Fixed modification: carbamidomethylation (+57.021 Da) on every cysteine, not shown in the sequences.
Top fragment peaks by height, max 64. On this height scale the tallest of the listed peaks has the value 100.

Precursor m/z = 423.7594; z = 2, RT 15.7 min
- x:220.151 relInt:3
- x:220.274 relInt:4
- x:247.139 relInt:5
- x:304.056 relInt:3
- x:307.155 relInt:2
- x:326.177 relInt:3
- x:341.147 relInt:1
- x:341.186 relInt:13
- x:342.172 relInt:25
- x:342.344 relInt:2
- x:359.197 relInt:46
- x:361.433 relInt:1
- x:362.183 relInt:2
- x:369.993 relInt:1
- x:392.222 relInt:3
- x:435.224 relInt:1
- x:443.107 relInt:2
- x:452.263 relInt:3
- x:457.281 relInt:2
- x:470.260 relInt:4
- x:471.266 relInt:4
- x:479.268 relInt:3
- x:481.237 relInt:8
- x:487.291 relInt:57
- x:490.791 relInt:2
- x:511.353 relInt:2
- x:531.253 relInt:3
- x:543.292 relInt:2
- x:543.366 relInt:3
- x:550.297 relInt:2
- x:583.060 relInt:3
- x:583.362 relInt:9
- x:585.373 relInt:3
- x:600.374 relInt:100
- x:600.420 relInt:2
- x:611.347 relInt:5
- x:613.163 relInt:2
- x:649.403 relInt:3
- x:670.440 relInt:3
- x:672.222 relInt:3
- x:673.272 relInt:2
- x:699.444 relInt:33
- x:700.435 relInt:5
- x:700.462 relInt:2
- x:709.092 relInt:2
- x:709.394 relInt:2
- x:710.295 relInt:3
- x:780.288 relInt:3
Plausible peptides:
- FVIKPSR (0.99)
Monoisotopic mass: 845.5123 Da
Error: -9.5 ppm
Explained intensity: 72%
Termini: one end was not made by the enzyme
Assigned peaks:
y5+: 600.374
y4+: 487.291
y3+: 359.197
y6+: 699.444
y3-NH3+: 342.172
y3-H2O+: 341.186
b2+: 247.139
y4-NH3+: 470.260
b5+: 585.373

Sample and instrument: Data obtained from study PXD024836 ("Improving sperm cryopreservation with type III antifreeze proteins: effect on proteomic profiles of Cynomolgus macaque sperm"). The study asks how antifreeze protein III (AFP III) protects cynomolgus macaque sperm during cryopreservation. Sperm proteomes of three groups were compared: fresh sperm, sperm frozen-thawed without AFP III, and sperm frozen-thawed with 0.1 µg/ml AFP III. Cleaved with trypsin. Data were collected on timsTOF Pro.